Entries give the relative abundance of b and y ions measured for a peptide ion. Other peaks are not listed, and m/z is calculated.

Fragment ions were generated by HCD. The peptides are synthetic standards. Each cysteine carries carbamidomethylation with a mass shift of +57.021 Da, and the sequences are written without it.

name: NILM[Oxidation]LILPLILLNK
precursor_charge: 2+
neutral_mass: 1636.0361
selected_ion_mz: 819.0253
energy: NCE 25
x: [228.134, 261.156, 341.218, 374.240, 487.324, 488.254, 600.408, 601.338, 648.920, 705.462, 714.422, 810.545, 827.506, 923.629, 1036.713, 1149.797, 1296.832, 1409.916]
intensity: [48, 14, 42, 11, 35, 38, 20, 43, 11, 52, 33, 83, 21, 100, 87, 69, 62, 21]
assignment: ["b2", "y2", "b3", "y3", "y4", "b4", "y5", "b5", "y11 2+", "y12 2+", "b6", "y7", "b7", "y8", "y9", "y10", "y11", "y12"]

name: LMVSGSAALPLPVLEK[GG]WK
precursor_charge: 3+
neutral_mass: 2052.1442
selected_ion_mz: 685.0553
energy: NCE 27
x: [147.113, 245.132, 333.192, 344.200, 431.232, 507.293, 575.330, 612.361, 646.323, 668.903, 704.373, 717.360, 817.457, 830.444, 855.483, 905.017, 916.525, 927.497, 1013.578, 1040.581, 1223.715, 1336.799]
intensity: [11, 43, 5, 6, 5, 79, 5, 20, 4, 8, 12, 28, 28, 37, 7, 13, 10, 6, 100, 11, 86, 5]
assignment: ["y1", "b2", "y2", "b3", "b4", "y7 2+", "y3", "y9 2+", "b7", "y10 2+", "y4", "b8", "y5", "b9", "y15 2+", "y16 2+", "y6", "b10", "y7", "b11", "y9", "y10"]

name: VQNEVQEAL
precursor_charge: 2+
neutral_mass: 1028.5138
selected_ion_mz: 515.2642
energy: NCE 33
x: [132.102, 203.139, 228.134, 332.182, 342.177, 460.240, 471.220, 570.288, 698.347, 827.389, 898.427]
intensity: [100, 56, 44, 3, 21, 6, 98, 62, 31, 20, 3]
assignment: ["y1", "y2", "b2", "y3", "b3", "y4", "b4", "b5", "b6", "b7", "b8"]

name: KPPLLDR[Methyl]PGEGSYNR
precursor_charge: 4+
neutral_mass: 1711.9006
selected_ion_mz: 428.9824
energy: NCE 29
x: [175.119, 226.155, 226.616, 270.132, 289.162, 323.208, 417.763, 436.292, 440.201, 452.225, 494.801, 525.260, 539.257, 559.322, 582.773, 587.833, 596.279, 639.315, 695.857, 744.384, 879.396]
intensity: [30, 34, 13, 6, 83, 27, 5, 66, 4, 100, 18, 28, 28, 31, 70, 36, 30, 62, 5, 29, 5]
assignment: ["y1", "b2", "y3 2+", "y4 2+", "y2", "b3", "b7 2+", "b4", "y8 2+", "y3", "b9 2+", "y9 2+", "y4", "b10 2+", "y10 2+", "b11 2+", "y5", "y11 2+", "y12 2+", "y13 2+", "y8"]

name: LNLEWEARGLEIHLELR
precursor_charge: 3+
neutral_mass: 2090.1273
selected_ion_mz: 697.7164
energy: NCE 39
x: [175.119, 228.134, 288.203, 334.198, 341.218, 417.246, 530.330, 653.883, 667.389, 718.404, 780.473, 811.444, 875.965, 909.515, 932.507, 989.529, 1079.621, 1311.669]
intensity: [99, 100, 60, 10, 15, 12, 31, 37, 23, 18, 24, 57, 35, 7, 42, 32, 31, 11]
assignment: ["y1", "b2", "y2", "y5 2+", "b3", "y3", "y4", "y11 2+", "y5", "y12 2+", "y6", "y13 2+", "y14 2+", "y7", "y15 2+", "y16 2+", "y9", "b11"]

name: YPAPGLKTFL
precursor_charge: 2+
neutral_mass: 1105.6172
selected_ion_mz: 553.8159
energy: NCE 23
x: [132.102, 261.123, 279.170, 332.160, 380.218, 388.239, 423.758, 429.213, 472.284, 488.269, 508.313, 599.319, 678.419, 727.414, 775.471, 828.461, 846.508, 943.561, 975.530]
intensity: [5, 34, 6, 46, 3, 15, 25, 2, 49, 18, 2, 4, 6, 7, 100, 5, 38, 6, 6]
assignment: ["y1", "b2", "y2", "b3", "y3", "y7 2+", "y8 2+", "b4", "y9 2+", "b9 2+", "y4", "b6", "y6", "b7", "y7", "b8", "y8", "y9", "b9"]

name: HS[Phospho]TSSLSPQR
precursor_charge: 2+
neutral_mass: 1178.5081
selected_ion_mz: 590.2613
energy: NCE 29
x: [175.119, 305.065, 400.230, 487.262, 493.144, 600.346, 687.378, 774.410, 780.292, 875.458, 1042.456]
intensity: [30, 52, 48, 43, 13, 31, 32, 56, 10, 100, 70]
assignment: ["y1", "b2", "y3", "y4", "b4", "y5", "y6", "y7", "b7", "y8", "y9"]

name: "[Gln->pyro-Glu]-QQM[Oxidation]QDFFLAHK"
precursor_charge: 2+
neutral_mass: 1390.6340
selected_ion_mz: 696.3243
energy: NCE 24
x: [147.113, 240.098, 284.172, 355.209, 387.133, 468.293, 503.261, 515.192, 576.779, 615.361, 630.219, 762.430, 777.287, 877.457, 924.356, 1005.515, 1037.440, 1108.477, 1152.551, 1245.536]
intensity: [41, 25, 87, 100, 83, 65, 5, 23, 84, 58, 95, 69, 51, 53, 29, 34, 8, 4, 3, 19]
assignment: ["y1", "b2", "y2", "y3", "b3", "y4", "y8 2+", "b4", "y9 2+", "y5", "b5", "y6", "b6", "y7", "b7", "y8", "b8", "b9", "y9", "b10"]

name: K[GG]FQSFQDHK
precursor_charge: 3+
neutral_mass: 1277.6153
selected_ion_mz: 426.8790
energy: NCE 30
x: [142.589, 147.113, 200.103, 264.132, 284.172, 303.156, 337.666, 381.182, 390.214, 399.199, 445.212, 518.272, 518.746, 527.257, 605.304, 674.326, 752.373, 761.358, 889.416, 1036.485]
intensity: [8, 27, 2, 7, 100, 3, 18, 27, 29, 46, 18, 19, 34, 78, 19, 50, 3, 99, 16, 18]
assignment: ["y2 2+", "y1", "y3 2+", "y4 2+", "y2", "b4 2+", "y5 2+", "y6 2+", "b2", "y3", "y7 2+", "b3", "y8 2+", "y4", "b4", "y5", "b5", "y6", "y7", "y8"]

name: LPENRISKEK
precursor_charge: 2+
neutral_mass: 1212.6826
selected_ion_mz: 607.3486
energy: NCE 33
x: [147.113, 211.144, 276.155, 437.759, 469.775, 534.296, 550.807, 610.331, 723.415, 874.510, 938.542, 1003.553, 1067.584, 1100.606]
intensity: [17, 6, 18, 5, 4, 22, 100, 9, 5, 9, 25, 15, 12, 20]
assignment: ["y1", "b2", "y2", "y7 2+", "b8 2+", "b9 2+", "y9 2+", "b5", "b6", "y7", "b8", "y8", "b9", "y9"]

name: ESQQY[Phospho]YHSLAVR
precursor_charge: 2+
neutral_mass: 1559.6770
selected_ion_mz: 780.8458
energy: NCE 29
x: [175.119, 274.187, 345.140, 345.224, 458.309, 473.199, 544.750, 545.341, 608.779, 672.808, 682.399, 716.229, 716.324, 845.463, 879.292, 1016.351, 1088.492, 1103.383, 1216.551, 1287.504, 1386.573]
intensity: [48, 25, 7, 50, 25, 4, 16, 100, 33, 16, 89, 7, 49, 98, 4, 13, 77, 7, 28, 7, 8]
assignment: ["y1", "y2", "b3", "y3", "y4", "b4", "y8 2+", "y5", "y9 2+", "y10 2+", "y6", "b5", "y11 2+", "y7", "b6", "b7", "y8", "b8", "y9", "b10", "b11"]

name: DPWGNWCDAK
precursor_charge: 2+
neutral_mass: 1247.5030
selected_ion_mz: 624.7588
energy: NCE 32
x: [147.113, 213.087, 218.150, 333.177, 399.166, 456.188, 493.208, 518.719, 567.245, 570.231, 679.287, 756.310, 793.330, 850.351, 916.341, 1031.368, 1036.431]
intensity: [13, 34, 26, 11, 12, 6, 23, 4, 19, 4, 18, 2, 16, 100, 3, 2, 47]
assignment: ["y1", "b2", "y2", "y3", "b3", "b4", "y4", "y8 2+", "y9 2+", "b5", "y5", "b6", "y6", "y7", "b7", "b8", "y8"]

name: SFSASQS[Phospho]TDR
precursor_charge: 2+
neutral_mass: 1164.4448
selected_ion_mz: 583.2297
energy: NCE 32
x: [175.119, 235.108, 290.146, 322.140, 343.629, 387.145, 391.194, 393.177, 422.663, 466.179, 480.209, 539.714, 558.192, 686.250, 773.283, 844.320, 931.352]
intensity: [30, 93, 7, 29, 3, 20, 18, 3, 4, 5, 2, 2, 22, 3, 59, 36, 100]
assignment: ["y1", "b2", "y2", "b3", "y5 2+", "y6 2+", "y3", "b4", "y7 2+", "y8 2+", "b5", "y9 2+", "y4", "y5", "y6", "y7", "y8"]

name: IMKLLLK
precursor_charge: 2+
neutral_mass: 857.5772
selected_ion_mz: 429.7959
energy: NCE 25
x: [147.113, 245.132, 260.197, 307.734, 373.254, 486.311, 486.365, 599.395, 614.460, 712.479, 745.500]
intensity: [18, 18, 7, 4, 17, 3, 18, 14, 100, 9, 86]
assignment: ["y1", "b2", "y2", "y5 2+", "y6 2+", "b4", "y4", "b5", "y5", "b6", "y6"]